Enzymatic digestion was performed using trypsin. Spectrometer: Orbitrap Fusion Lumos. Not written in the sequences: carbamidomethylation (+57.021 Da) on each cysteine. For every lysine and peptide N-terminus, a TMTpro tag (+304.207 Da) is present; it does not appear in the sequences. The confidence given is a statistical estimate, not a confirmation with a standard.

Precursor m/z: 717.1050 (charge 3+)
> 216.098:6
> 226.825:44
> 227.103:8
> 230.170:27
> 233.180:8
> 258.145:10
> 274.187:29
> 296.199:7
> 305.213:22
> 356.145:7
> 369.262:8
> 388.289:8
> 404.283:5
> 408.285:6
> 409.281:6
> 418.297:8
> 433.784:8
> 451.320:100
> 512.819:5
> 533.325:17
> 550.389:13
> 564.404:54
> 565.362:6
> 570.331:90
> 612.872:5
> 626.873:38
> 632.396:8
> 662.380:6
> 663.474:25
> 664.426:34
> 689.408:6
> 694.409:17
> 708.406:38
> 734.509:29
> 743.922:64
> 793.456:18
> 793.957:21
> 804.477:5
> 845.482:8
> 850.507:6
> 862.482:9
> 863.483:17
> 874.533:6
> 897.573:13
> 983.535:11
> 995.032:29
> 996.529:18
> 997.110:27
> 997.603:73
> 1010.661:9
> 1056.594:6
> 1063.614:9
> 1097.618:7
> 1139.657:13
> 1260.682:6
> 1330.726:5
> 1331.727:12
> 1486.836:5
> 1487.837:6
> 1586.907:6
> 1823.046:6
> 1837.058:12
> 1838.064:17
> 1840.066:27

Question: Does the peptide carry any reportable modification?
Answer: Yes, specifically deamidation on Q2.

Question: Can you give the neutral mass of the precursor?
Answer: M = (m/z − 1.00728) × 3 = 2148.293 Da.

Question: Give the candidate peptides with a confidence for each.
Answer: KQ(deam)TGDLYAVLK [99%]

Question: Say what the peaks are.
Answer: 451.320 = y1, 564.404 = y2, 663.474 = y3, 734.509 = y4, 897.573 = y5, 1010.661 = y6, 369.262 = b1^2, 433.784 = b2^2, 512.819 = b4^2, 1139.657 = b5, 570.331 = b5^2, 626.873 = b6^2, 708.406 = b7^2, 1486.836 = b8, 743.922 = b8^2, 793.456 = b9^2, 305.213 = cleaved tag, 793.957 = b9^2 isotope, 1487.837 = b8 isotope

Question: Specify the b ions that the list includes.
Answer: b1, b2, b4, b5, b6, b7, b8 and b9.

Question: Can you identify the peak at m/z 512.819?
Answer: At m/z 512.819: b4^2, corresponding to the first 4 residues (KQTG), charge 2+.

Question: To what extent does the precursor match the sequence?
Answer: Error in ppm: -2.1 (calculated m/z 717.1065).

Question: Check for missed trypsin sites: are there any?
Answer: 1, after K1.